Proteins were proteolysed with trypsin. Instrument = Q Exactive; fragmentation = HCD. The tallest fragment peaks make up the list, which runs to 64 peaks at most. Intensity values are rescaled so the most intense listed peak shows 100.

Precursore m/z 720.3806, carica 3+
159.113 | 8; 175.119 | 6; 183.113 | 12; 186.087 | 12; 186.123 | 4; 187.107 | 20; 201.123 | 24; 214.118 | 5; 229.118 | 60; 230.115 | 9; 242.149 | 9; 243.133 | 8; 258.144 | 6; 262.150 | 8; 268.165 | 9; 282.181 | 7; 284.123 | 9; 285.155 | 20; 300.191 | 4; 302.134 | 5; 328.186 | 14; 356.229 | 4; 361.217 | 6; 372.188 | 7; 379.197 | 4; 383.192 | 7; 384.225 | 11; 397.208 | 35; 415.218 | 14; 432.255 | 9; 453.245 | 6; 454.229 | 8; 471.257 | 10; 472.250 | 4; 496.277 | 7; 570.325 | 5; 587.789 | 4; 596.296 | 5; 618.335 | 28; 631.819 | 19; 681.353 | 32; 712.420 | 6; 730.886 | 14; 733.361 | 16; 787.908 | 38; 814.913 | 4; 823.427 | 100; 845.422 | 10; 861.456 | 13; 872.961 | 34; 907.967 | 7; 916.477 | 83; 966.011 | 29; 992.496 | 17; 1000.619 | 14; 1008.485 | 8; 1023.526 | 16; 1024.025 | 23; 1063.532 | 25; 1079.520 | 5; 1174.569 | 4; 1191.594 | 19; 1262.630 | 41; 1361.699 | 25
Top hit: LDVSVANVVAQAMKEWATAR (secure)
Modifications: none
Chemical formula: C94H155N27O29S
Share of listed intensity explained: 81%
Cleavages seen: 15 of 19
Measured neutral mass: 2158.120 Da
Order not fixed by the main ion series: E15-A19
Ions assigned: y(1) at 175.119 | y(6) at 733.361 | y(7) at 861.456 | y(8) at 992.496 | y(9) at 1063.532 | y(10) at 1191.594 | y(10)(2+) at 596.296 | y(11) at 1262.630 | y(11)(2+) at 631.819 | y(12) at 1361.699 | y(12)(2+) at 681.353 | y(13)(2+) at 730.886 | y(14)(2+) at 787.908 | y(15)(2+) at 823.427 | y(16)(2+) at 872.961 | y(17)(2+) at 916.477 | y(18)(2+) at 966.011 | y(19)(2+) at 1023.526 | b(2) at 229.118 | b(3) at 328.186 | b(4) at 415.218 | y(10)-NH3 at 1174.569 | y(10)-NH3(2+) at 587.789 | y(15)-NH3(2+) at 814.913 | y(17)-NH3(2+) at 907.967 | b(4)-H2O at 397.208 | b(5)-H2O at 496.277 | a(2) at 201.123 | a(3) at 300.191 | int(VS-CO) at 159.113 | int(AN) at 186.087 | int(NV-CO) at 186.123 | int(VS) at 187.107 | int(NV) at 214.118 | int(KE) at 258.144 | int(DVS-H2O) at 284.123 | int(VAN) at 285.155 | int(DVS) at 302.134 | int(SVAN) at 372.188 | int(VANV) at 384.225 | y(19)(2+) 13C at 1024.025